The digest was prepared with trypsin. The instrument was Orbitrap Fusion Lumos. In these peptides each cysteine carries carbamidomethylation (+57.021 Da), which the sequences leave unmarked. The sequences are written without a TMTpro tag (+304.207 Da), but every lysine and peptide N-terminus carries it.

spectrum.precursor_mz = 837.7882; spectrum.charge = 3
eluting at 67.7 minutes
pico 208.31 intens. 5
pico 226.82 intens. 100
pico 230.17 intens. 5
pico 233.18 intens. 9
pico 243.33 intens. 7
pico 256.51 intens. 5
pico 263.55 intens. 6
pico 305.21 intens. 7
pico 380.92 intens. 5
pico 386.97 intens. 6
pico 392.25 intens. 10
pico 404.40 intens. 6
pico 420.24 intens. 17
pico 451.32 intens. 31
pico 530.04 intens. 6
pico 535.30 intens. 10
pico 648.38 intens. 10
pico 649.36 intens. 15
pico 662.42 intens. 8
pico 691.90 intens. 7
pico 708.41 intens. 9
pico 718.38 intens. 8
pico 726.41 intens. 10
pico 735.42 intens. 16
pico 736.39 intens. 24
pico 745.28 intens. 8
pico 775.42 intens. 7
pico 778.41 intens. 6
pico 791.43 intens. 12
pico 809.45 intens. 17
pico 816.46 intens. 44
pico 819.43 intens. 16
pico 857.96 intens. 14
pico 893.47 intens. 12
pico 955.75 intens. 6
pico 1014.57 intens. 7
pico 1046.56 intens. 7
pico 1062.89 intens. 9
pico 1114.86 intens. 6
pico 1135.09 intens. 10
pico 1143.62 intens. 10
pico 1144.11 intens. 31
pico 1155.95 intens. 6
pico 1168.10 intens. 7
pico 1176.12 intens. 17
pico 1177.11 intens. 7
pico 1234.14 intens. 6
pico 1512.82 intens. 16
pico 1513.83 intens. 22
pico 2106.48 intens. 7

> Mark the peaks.
y1 +K	451.32
y3 +QM[Oxidation]	726.41
y16^2	1046.56
b1 +D	420.24
b7^2	535.30
b9^2 +LI	648.38
b10^2 +S	691.90
b11^2 +S	735.42
b13^2 +MN	857.96
b14^2 +A	893.47
y3-CH4SO	662.42
y3-H2O	708.41
y16-CH4SO^2	1014.57
a1	392.25
p-CH4SO^3	816.46
intact tag	305.21

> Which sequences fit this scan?
DVRPPAELISSMNAQM[Oxidation]K
Confidence: 0.99